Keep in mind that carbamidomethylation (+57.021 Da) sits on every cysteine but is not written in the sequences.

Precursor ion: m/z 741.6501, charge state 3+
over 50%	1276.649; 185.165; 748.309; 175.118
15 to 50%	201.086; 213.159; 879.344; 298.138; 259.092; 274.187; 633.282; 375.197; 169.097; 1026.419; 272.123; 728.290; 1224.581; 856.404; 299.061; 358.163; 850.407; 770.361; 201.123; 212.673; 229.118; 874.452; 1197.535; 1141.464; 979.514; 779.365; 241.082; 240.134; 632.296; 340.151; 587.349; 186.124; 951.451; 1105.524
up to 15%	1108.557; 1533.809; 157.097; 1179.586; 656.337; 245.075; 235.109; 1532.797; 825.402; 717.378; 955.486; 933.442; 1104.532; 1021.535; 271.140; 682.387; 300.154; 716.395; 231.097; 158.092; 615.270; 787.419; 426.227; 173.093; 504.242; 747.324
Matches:
1. IGEVHDGAATMDFMDQ[Deamidated]EAER - secure, 98%
Chemical formula: C91H139N25O36S2
Theoretical neutral mass: 2221.9256 Da
Peak assignments:
748.309: y6
175.118: y1
879.344: y7
633.282: y5
375.197: y3
1026.419: y8
850.407: b9
779.365: b8
951.451: b10
933.442: b10-H2O
300.154: b3
158.092: y1-NH3
615.270: y5-H2O
504.242: y4

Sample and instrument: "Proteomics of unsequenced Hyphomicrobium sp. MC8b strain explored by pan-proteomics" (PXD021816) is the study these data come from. The specimen is from Hyphomicrobium sp. MC8b. The sample: strain: MC8b; material: cells; medium: mineral minimal medium; time: exponential phase; genome: PRJEB40967. The protease here was trypsin. The instrument was Q Exactive HF.